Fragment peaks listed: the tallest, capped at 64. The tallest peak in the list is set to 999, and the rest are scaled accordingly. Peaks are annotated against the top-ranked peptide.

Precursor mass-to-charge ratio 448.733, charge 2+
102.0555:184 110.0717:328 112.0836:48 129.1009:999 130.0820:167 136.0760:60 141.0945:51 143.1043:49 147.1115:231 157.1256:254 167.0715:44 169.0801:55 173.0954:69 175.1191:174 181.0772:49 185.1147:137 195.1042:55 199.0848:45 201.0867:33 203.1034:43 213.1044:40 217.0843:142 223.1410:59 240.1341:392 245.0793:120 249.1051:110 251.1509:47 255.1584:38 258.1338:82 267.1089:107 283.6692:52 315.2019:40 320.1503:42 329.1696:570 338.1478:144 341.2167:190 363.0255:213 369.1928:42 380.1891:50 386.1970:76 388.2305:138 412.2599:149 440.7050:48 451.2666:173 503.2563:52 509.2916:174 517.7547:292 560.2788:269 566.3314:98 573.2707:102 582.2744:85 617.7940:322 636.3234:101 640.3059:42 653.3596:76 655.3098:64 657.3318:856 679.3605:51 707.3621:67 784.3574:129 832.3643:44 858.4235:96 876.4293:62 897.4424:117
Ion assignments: y1+ at 175.1191, b2+ at 240.1341, y6++ at 329.1696, y3+ at 388.2305, y4+ at 503.2563, y5+ at 560.2788, y6-NH3+ at 640.3059, y6+ at 657.3318
Possible sequences:
1. [Gln->pyro-Glu]-QKPGDNVR 99%
Mods: cyclisation to pyroglutamate on the N-terminus
Molecular formula: C37H61N13O13
Monoisotopic mass: 895.4512 Da
Matched intensity: 27%
Backbone bonds with an ion: 5 of 7
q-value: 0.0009
Organism: Gallus gallus
Order not shown by the fragments: Q1-K2, N6-V7

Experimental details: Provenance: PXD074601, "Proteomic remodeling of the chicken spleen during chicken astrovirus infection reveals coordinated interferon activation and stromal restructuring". The analysed material came from Gallus gallus. Sample details: strain: specific-pathogen-free White Leghorn; material: spleen; time: 4 days post-infection. Proteolysis: trypsin. The experiment used Q Exactive as its mass spectrometer.